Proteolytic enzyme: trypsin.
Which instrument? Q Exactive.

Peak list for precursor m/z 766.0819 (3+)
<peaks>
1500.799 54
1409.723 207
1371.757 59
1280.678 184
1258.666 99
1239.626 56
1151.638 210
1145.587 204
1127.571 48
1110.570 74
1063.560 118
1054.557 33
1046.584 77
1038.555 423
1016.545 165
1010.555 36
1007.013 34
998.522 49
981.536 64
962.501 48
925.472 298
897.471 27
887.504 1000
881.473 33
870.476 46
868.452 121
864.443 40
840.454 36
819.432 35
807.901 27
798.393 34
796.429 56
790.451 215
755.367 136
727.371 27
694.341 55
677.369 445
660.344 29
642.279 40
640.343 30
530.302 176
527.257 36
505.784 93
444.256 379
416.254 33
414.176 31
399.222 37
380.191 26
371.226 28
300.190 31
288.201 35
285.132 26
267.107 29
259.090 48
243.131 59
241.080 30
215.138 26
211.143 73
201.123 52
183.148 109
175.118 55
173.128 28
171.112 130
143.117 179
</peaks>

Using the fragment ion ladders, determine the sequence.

Charge 3+ and m/z 766.0819 put the neutral mass of the precursor at 2295.224 Da.

Reading the y ions from the C-terminus, with water plus a proton (19.018) as the start:
y1 175.118: +156.100 = R
y2 288.201: +113.083 = L/I
y3 416.254: +128.053 = Q
y4 530.302: +114.048 = N
y5 677.369: +147.067 = F
y6 790.451: +113.082 = L/I
y7 887.504: +97.053 = P
y8 1016.545: +129.041 = E
y9 1145.587: +129.042 = E
y10 1258.666: +113.079 = L/I
y11 1371.757: +113.091 = L/I
y12 1500.799: +129.042 = E
MH+ minus the last y ion: 795.43 = a gap that this step does not resolve

Series: b; read from: N-terminus; start: a proton (1.007):
b2 171.112: +170.105 = a gap that may be A + V, or G + L/I (this step gives no order)
b4 399.222: +228.110 = a gap that may be D + L/I, or E + V, or M + P (this step gives no order)
b(n) 796.429: +397.207 = a gap that this step does not resolve
b(n) 925.472: +129.043 = E
b(n) 1038.555: +113.083 = L/I
b(n) 1151.638: +113.083 = L/I
b(n) 1280.678: +129.040 = E
b(n) 1409.723: +129.045 = E

Reading, N- to C-terminus: [gap 170.105][gap 228.110][gap 397.207]ELLEEPLFNQLR (unresolved stretches are given as masses). Leu and Ile weigh the same, so both are written L.

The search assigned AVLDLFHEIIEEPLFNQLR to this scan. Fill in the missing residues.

AV accounts for the 170.105 gap (calc. 170.106).
LD accounts for the 228.110 gap (calc. 228.111).
LFH accounts for the 397.207 gap (calc. 397.211).
Calculated mass 2295.226 Da; observed 2295.224 Da.

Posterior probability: 99%
Explained peaks:
m/z 887.504: y7
m/z 677.369: y5
m/z 1038.555: b9
m/z 444.256: y7^2
m/z 925.472: b8
m/z 790.451: y6
m/z 1151.638: b10
m/z 1409.723: b12
m/z 1145.587: y9
m/z 1280.678: b11
m/z 143.117: a2
m/z 530.302: y4
m/z 1016.545: y8
m/z 171.112: b2
m/z 1063.560: y17^2
m/z 183.148: int. PL-28
m/z 1258.666: y10
m/z 211.143: int. PL
m/z 1371.757: y11
m/z 243.131: int. EI
m/z 796.429: b7
m/z 175.118: y1
m/z 1500.799: y12
m/z 1127.571: y9-18
m/z 259.090: int. EE
m/z 870.476: y7-17
m/z 399.222: b4
m/z 527.257: int. LFHE
m/z 1010.555: a9
m/z 288.201: y2
m/z 819.432: y13^2
m/z 1007.013: y16^2
m/z 1054.557: y17-18^2
m/z 416.254: y3
m/z 414.176: int. FHE
m/z 241.080: int. EE-18
m/z 660.344: y5-17
m/z 267.107: int. HE
m/z 371.226: a4
m/z 897.471: a8
m/z 285.132: int. FH
m/z 380.191: int. HEI
m/z 215.138: int. EI-28